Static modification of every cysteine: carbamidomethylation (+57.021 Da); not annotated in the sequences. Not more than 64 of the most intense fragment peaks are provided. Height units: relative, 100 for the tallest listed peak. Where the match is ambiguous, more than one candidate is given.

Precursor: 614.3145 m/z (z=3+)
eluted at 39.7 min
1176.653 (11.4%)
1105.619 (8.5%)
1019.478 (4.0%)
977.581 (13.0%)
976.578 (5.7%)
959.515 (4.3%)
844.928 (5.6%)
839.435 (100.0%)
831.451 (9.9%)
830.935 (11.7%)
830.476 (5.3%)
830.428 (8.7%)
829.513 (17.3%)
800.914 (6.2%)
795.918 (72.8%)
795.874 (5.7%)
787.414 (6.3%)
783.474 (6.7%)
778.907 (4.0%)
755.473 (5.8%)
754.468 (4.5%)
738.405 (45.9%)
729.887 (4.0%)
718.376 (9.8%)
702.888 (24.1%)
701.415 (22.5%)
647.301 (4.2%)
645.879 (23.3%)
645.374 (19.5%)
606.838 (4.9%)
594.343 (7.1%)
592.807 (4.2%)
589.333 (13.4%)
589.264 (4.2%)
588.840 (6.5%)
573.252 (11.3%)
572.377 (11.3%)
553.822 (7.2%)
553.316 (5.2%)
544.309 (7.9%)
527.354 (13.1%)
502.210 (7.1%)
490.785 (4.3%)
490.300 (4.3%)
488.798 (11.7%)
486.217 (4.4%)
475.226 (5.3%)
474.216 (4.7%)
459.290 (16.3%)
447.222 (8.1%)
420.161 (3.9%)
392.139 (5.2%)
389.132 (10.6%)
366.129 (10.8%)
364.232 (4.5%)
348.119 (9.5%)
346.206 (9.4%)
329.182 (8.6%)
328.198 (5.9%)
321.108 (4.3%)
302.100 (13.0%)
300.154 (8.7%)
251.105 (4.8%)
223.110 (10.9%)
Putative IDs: {"YSDADLAEFKEIIQAK": 0.99}
Elemental formula: C83H129N19O28
Calculated mass: 1839.9254 Da
Error: -2.0 ppm
Backbone bonds with an ion: 13 of 15
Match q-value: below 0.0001
Protein match: DnaK suppressor protein (yocK, A0A1G5CMW6)
Protein positions: 8-23
Precursor neutral mass: 1839.922 Da
Peak labels: y3 (346.206) | y4 (459.290) | y5 (572.377) | y6 (701.415) | y7 (829.513) | y8 (976.578) | y8++ (488.798) | y9 (1105.619) | y9++ (553.316) | y10 (1176.653) | y10++ (588.840) | y11++ (645.374) | y12++ (702.888) | y13++ (738.405) | y14++ (795.918) | y15++ (839.435) | b2 (251.105) | b3 (366.129) | y3-H2O (328.198) | y3-NH3 (329.182) | y9-H2O++ (544.309) | y13-NH3++ (729.887) | y14-NH3++ (787.414) | y15-H2O++ (830.428) | b3-H2O (348.119) | a2 (223.110) | int(ADL) (300.154) | int(DAD) (302.100) | int(SDAD) (389.132) | y11++ M+1 (645.879) | y15-H2O++ M+1 (830.935)

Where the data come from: The analysed material came from Flavobacterium sp. F52. Sample conditions: strain: DSM2064 (UW101); material: whole cells; medium: minimal A medium with xyloglucan. Proteolysis was carried out with trypsin. Run on Orbitrap Fusion.